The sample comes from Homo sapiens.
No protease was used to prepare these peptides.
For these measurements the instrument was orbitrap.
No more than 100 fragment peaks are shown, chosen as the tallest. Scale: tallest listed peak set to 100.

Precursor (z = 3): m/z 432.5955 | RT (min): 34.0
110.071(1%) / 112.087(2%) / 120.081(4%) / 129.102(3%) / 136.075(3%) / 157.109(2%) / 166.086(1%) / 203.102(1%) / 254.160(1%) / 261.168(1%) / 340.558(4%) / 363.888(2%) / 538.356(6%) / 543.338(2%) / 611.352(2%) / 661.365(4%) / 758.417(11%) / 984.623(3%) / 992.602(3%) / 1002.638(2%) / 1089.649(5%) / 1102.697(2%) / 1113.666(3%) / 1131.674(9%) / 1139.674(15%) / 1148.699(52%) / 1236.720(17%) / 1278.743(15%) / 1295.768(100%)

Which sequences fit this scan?
RPKRPPLREF (prob. 99%)

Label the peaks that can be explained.
112.087 [immonium R-NH3], 120.081 [immonium F], 166.086 [y(1)], 254.160 [b(2)], 261.168 [b(4)-NH3 2+], 538.356 [b(4)], 661.365 [y(5)], 758.417 [y(6)], 984.623 [b(8)-NH3], 1113.666 [b(9)-NH3], 1139.674 [y(9)], 1295.768 [parent]

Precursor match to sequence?
Using the theoretical m/z of 432.5947, one obtains an error of +1.9 ppm.

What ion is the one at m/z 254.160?
Assignment for m/z 254.160: b(2), i.e. the first 2 residues (RP), charge 1+.

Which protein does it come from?
Disco-interacting protein 2 homolog C (DIP2C, Q9Y2E4), residues 267 to 276.

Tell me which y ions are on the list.
y1, y5, y6 and y9.